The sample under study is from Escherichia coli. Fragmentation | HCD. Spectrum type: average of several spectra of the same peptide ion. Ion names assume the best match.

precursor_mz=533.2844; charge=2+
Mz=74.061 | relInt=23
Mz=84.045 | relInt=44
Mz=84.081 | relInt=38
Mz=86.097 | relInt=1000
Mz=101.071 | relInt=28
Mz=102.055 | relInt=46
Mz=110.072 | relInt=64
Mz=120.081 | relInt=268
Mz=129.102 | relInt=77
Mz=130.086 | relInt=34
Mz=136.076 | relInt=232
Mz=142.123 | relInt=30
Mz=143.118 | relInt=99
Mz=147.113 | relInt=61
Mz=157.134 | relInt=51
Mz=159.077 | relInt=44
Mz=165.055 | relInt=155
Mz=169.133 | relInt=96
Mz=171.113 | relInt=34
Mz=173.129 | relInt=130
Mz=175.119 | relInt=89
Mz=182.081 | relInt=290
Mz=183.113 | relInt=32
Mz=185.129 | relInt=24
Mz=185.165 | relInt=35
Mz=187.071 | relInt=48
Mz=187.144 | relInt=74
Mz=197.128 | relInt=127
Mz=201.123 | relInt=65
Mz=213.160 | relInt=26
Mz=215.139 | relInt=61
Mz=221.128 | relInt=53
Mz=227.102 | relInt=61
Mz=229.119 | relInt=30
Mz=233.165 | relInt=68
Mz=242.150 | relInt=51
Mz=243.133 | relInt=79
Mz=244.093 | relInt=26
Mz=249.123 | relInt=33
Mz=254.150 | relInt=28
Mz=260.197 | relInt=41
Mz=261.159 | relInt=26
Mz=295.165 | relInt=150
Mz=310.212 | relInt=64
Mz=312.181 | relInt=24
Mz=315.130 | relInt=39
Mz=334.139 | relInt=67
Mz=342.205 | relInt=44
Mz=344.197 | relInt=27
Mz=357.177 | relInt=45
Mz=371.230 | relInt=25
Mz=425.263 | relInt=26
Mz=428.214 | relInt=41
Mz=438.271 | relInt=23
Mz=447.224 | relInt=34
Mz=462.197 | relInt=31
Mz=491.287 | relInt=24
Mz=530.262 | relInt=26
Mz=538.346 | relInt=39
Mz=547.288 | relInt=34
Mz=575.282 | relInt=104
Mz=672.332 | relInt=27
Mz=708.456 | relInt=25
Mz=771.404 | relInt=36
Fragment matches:
  84.045 Imm-Q-NH3
  86.097 Imm-L/I
  101.071 Imm-Q
  120.081 Imm-F
  136.076 Imm-Y
  159.077 internal-DA-CO
  169.133 internal-PV-CO
  182.081 y1
  185.165 internal-VL-CO
  187.071 internal-DA
  197.128 internal-PV
  213.160 internal-VL
  242.150 b2
  244.093 internal-QD
  295.165 y2
  310.212 internal-PVL
  315.130 internal-QDA
  334.139 internal-DAF
  344.197 internal-FPV
  357.177 b3
  428.214 b4
  462.197 internal-QDAF
  491.287 y4
  547.288 a5
  575.282 b5
  672.332 b6
  771.404 b7
Call: LQDAFPVLY (confidence 99%)
Matched intensity: 62%
Cleavages seen: 7 of 8
From protein: Glycine dehydrogenase (decarboxylating) (gcvP, P33195)
Protein positions: 796-804
Species: Escherichia coli
Residues whose order the peaks leave open: L1-Q2